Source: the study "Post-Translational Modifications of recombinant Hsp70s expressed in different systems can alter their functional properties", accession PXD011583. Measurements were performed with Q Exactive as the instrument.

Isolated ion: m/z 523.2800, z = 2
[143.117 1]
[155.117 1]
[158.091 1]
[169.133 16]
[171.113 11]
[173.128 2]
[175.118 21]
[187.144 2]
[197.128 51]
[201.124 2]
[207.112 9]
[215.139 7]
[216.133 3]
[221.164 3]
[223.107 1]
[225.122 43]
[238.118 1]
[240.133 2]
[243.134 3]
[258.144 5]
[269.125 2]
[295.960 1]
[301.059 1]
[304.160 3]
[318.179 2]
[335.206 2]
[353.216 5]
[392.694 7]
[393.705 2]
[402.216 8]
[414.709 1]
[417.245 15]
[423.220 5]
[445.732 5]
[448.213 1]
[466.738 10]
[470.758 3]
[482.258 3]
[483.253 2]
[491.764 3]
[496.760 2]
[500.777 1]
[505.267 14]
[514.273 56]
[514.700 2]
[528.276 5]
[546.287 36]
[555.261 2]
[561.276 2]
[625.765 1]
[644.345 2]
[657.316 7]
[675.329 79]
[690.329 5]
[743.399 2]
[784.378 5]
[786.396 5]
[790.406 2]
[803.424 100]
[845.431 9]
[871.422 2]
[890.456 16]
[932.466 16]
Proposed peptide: LQ[Deamidated]KEELQ[Deamidated]R (99%)
Mods: deamidation on Q2 and deamidation on Q7; Chemical formula: C44H76N12O17; Precursor error: +0.3 ppm; Matched intensity: 67%; Bonds covered: 7 of 7
Peak annotations:
- y1 +R, 175.12
- y2 +Q[Deamidated], 304.16
- y3 +L, 417.25
- y4 +E, 546.29
- y5 +E, 675.33
- y6 +K, 803.42
- y6++, 402.22
- y7 +Q[Deamidated], 932.47
- y7++, 466.74
- b2 +LQ[Deamidated], 243.13
- y1-NH3, 158.09
- y4-H2O, 528.28
- y5-H2O, 657.32
- y6-NH3, 786.40
- y6-NH3++, 393.71
- b2-H2O, 225.12
- b3-H2O, 353.22
- b4-H2O, 482.26
- a2, 215.14
- parent-H2O++, 514.27
- internal Q[Deamidated]K, 258.14